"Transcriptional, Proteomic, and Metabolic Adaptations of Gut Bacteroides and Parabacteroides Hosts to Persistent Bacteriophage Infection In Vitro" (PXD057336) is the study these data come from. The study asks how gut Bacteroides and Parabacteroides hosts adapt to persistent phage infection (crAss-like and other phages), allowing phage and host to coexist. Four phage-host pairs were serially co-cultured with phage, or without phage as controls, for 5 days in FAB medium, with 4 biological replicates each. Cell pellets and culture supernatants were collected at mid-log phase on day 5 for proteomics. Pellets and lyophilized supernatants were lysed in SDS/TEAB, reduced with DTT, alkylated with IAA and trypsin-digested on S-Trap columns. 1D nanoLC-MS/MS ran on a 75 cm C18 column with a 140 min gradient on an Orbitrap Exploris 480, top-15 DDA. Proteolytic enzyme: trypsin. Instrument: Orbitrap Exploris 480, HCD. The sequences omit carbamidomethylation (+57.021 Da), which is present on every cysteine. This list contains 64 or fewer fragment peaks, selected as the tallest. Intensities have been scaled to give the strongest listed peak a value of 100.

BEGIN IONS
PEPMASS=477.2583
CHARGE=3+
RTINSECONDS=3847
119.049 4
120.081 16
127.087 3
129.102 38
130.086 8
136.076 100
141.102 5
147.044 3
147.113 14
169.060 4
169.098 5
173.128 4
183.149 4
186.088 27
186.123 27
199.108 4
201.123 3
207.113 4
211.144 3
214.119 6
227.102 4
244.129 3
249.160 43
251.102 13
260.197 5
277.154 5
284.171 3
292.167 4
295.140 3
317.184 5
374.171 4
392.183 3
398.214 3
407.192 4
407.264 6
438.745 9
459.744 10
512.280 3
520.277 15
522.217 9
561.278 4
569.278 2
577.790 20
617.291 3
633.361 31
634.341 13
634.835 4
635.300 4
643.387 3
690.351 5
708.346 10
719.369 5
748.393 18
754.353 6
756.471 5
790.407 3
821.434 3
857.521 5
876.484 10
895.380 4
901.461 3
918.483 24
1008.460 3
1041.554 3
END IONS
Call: NVGQIPLFYNHK (prob. 99%)
Elemental formula: C67H100N18O17
Monoisotopic mass: 1428.7514 Da
Error: +1.2 ppm
Share of listed intensity explained: 43%
Bonds covered: 8 of 11
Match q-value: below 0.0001
Neutral mass: 1428.753 Da
Order not fixed by the main ion series: N1-V2, G3-I5
Identified fragments: Imm-F = 120.08, y1-H2O = 129.10, y1-NH3 = 130.09, Imm-Y = 136.08, y1 = 147.11, a2 = 186.12, b2 = 214.12, y2 = 284.17, y3 = 398.21, y7^2 = 459.74, b5 = 512.28, y4 = 561.28, y5 = 708.35, y6 = 821.43, y7-NH3 = 901.46, y7 = 918.48
Further peaks fit a co-eluting peptide: YIDYKDPEFLK, charge 3, m/z 477.58; its peaks: y2 = 260.20, b2 = 277.15, b3 = 392.18, y3 = 407.26, y5 = 633.36, y7 = 876.48